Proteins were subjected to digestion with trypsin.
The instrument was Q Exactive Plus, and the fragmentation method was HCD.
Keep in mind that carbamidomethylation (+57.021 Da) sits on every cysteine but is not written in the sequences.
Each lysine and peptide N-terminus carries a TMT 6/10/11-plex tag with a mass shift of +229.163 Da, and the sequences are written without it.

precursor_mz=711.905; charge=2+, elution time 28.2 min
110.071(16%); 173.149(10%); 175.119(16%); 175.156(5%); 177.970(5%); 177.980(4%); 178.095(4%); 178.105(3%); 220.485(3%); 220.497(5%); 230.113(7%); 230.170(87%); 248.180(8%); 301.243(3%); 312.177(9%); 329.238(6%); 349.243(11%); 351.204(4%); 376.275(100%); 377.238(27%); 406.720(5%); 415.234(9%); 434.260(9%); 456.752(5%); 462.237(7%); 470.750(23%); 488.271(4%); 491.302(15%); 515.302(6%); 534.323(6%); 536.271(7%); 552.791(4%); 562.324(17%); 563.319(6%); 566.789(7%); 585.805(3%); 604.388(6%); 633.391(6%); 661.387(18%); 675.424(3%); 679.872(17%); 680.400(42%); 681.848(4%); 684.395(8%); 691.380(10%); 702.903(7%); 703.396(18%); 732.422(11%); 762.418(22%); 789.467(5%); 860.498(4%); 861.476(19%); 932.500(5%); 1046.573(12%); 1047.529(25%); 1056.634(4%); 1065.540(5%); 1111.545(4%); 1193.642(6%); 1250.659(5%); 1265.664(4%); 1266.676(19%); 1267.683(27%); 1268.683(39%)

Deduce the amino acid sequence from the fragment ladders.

Precursor m/z = 711.905, charge = 2+, neutral mass = 1421.795 Da.

Stepping through the y ions from the C-terminus, beginning from water plus a proton (19.018):
y1 376.275: +357.257 = K(+229.16)
y2 491.302: +115.027 = D
y4 691.380: +200.078 = perhaps A + E (order unknown)
y5 762.418: +71.038 = A
y 1046.573: +284.155 = perhaps Q + R (order unknown)
Gap between the last y ion and the whole peptide (MH+): 376.23 = F with the terminal +229.16

The b ions, taken from the N-terminus, build up from a proton (1.007):
b1 377.238: +376.231 = F with the terminal +229.16
b2 434.260: +57.022 = G
b3 562.324: +128.064 = Q
b4 661.387: +99.063 = V
b5 732.422: +71.035 = A
b7 932.500: +200.078 = perhaps A + E (order unknown)
b8 1047.529: +115.029 = D
Last b ion to whole peptide (MH+, less water): 357.26 = K(+229.16)

So far the sequence reads FGQVA<200.078>DK, with masses in place of the unread parts.

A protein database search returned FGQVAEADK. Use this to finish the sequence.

200.078 = EA (calculated 200.080)
Total: 1421.792 Da calculated, 1421.795 Da from the precursor.

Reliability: 0.99
Fragment assignments: 230.17 cleaved tag; 349.24 a1; 376.28 y1; 377.24 b1; 434.26 b2; 491.30 y2; 534.32 a3; 562.32 b3; 633.39 a4; 661.39 b4; 691.38 y4; 702.90 precursor-H2O²⁺; 703.40 precursor-NH3²⁺; 732.42 b5; 762.42 y5; 932.50 b7; 1046.57 y8; 1047.53 b8